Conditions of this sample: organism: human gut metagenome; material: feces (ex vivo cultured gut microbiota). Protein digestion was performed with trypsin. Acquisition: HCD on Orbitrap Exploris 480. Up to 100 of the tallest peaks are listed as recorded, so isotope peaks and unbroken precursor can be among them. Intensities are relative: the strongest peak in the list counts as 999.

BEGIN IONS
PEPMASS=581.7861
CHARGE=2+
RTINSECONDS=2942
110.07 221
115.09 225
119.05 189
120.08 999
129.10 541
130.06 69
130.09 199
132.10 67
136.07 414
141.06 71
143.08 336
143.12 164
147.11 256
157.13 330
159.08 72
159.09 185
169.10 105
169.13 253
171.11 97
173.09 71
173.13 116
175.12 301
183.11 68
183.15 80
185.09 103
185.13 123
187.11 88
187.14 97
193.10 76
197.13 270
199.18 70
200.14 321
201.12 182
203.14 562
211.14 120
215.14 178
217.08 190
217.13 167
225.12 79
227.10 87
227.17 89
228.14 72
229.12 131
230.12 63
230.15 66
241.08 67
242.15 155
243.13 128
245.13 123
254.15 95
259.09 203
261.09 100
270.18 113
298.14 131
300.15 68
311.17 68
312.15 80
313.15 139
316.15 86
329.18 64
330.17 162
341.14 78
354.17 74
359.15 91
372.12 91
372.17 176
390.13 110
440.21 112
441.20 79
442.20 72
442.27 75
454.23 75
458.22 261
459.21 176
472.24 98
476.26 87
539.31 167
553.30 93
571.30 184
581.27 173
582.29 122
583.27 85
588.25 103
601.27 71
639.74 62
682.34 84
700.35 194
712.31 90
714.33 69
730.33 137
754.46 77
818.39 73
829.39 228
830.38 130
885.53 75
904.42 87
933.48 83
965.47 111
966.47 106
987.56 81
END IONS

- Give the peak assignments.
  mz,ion
203.14,y(2)+ +LA
143.08,b(2)+ +AA
242.15,b(3)+ +V
329.18,b(4)+ +S
458.22,b(5)+ +E
700.35,b(7)+ +IE
829.39,b(8)+ +E
185.13,y(2)-H2O+
311.17,b(4)-H2O+
440.21,b(5)-H2O+
553.30,b(6)-H2O+
682.34,b(7)-H2O+
115.09,a(2)+

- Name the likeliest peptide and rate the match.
  AAVSEIEEMLA
Posterior probability: 99%

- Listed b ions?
  b2, b3, b4, b5, b7 and b8.